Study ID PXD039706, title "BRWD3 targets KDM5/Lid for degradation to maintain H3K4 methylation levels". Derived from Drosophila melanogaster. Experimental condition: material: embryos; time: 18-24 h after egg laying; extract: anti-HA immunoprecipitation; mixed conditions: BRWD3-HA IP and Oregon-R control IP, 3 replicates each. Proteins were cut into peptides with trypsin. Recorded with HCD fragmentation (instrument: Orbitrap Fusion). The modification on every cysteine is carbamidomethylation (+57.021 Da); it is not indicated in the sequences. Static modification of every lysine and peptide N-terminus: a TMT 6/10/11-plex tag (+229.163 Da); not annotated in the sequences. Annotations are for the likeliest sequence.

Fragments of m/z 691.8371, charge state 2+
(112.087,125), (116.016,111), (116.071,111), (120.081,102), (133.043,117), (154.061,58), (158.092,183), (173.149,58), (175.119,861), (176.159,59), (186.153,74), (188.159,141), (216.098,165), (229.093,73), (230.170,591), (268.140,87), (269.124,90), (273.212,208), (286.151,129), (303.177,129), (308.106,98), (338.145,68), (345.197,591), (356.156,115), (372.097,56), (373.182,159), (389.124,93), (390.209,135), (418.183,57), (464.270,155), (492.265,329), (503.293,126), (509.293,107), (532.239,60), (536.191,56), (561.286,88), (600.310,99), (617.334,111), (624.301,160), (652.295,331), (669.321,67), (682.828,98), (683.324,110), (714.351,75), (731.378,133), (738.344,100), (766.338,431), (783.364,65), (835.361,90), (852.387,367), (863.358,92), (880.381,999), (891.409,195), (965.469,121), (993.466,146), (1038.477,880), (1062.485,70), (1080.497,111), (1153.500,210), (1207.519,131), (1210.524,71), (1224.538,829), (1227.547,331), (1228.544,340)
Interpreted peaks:
imm R-NH3: 112.087
imm F: 120.081
imm C(cam): 133.043
y1-NH3: 158.092
y1: 175.119
SQ internal: 216.098
NN internal: 229.093
whole tag: 230.170
y2-NH3: 286.151
y2: 303.177
FC internal: 308.106
b1: 345.197
y3-NH3: 373.182
CNN internal: 389.124
y3: 390.209
a2: 464.270
b2: 492.265
y4: 503.293
FCNN internal: 536.191
y5-NH3: 600.310
y5: 617.334
a3: 624.301
b3: 652.295
parent-H2O 2+: 682.828
parent-NH3 2+: 683.324
y6-NH3: 714.351
y6: 731.378
a4: 738.344
b4: 766.338
a5: 852.387
b5-NH3: 863.358
b5: 880.381
y7: 891.409
a6: 965.469
b6: 993.466
y8: 1038.477
b7-H2O: 1062.485
b7: 1080.497
Rank 1: DFCNNISQR - 99%
Precursor error: -1.1 ppm
Organism: Drosophila melanogaster
Measured neutral mass: 1381.660 Da
Stretches of unproven order: none